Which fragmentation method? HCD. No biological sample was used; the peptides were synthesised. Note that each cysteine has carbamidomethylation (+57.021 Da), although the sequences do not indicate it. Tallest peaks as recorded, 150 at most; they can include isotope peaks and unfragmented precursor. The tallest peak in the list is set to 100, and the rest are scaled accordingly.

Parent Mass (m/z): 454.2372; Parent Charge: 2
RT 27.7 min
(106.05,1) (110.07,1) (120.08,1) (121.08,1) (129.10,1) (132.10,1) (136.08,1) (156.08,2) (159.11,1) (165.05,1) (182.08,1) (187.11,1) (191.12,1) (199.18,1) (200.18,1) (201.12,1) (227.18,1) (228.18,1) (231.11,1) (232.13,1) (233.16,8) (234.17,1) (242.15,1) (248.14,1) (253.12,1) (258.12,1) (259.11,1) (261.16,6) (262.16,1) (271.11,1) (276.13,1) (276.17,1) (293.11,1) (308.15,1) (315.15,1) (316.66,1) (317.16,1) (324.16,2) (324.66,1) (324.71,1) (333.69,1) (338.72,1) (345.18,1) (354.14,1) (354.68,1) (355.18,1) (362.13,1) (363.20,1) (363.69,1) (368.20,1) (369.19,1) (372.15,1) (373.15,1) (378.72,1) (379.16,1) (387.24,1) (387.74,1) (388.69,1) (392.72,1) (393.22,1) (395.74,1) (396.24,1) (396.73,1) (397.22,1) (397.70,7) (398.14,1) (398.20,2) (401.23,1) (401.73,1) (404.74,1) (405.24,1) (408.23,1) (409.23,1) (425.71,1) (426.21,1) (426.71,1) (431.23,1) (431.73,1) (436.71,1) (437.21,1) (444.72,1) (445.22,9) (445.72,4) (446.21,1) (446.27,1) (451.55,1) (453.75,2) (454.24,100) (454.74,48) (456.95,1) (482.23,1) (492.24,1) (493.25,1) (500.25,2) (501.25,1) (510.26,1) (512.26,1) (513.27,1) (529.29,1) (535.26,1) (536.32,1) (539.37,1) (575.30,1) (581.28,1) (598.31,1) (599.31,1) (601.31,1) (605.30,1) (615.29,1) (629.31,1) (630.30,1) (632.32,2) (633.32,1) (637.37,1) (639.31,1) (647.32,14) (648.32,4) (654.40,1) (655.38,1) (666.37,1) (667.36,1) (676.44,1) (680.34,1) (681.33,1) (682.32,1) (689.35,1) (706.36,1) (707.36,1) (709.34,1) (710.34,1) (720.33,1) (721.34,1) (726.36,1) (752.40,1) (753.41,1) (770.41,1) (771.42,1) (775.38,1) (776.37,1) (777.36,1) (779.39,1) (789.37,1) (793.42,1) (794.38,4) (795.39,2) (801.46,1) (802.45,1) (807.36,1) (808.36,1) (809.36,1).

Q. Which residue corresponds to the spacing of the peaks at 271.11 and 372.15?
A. Gap 101.04: threonine (T), residue mass 101.05.

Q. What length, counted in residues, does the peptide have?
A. Peptide length = 7 residues.

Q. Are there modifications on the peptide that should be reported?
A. The answer is no.

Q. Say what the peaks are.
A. 110.07 Imm-H; 120.08 Imm-F; 121.08 Imm-F 13C; 156.08 y1; 233.16 a2; 234.17 a2 13C; 261.16 b2; 262.16 b2 13C; 271.11 y2; 276.17 FK internal; 315.15 y5-H2O 2+; 324.16 y5 2+; 324.66 y5 2+ 13C; 345.18 KTD internal; 354.14 y3-H2O; 372.15 y3; 373.15 y3 13C; 388.69 y6-H2O 2+; 397.70 y6 2+; 398.20 y6 2+ 13C; 408.23 b3; 454.24 p 2+; 454.74 p 2+ 13C; 482.23 y4-H2O; 492.24 FKTD internal; 493.25 FKTD internal 13C; 500.25 y4; 501.25 y4 13C; 536.32 b4; 629.31 y5-H2O; 630.30 y5-H2O 13C; 637.37 b5; 647.32 y5; 648.32 y5 13C; 752.40 b6; 753.41 b6 13C; 776.37 y6-H2O; 777.36 y6-NH3; 794.38 y6; 795.39 y6 13C

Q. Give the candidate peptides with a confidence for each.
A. IFFKTDH
Estimated confidence: very strong

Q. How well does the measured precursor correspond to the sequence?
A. The calculated m/z is 454.2373, so the error is -0.1 ppm.

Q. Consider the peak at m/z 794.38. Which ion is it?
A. m/z 794.38 is y6: the last 6 residues (FFKTDH), charge 1+.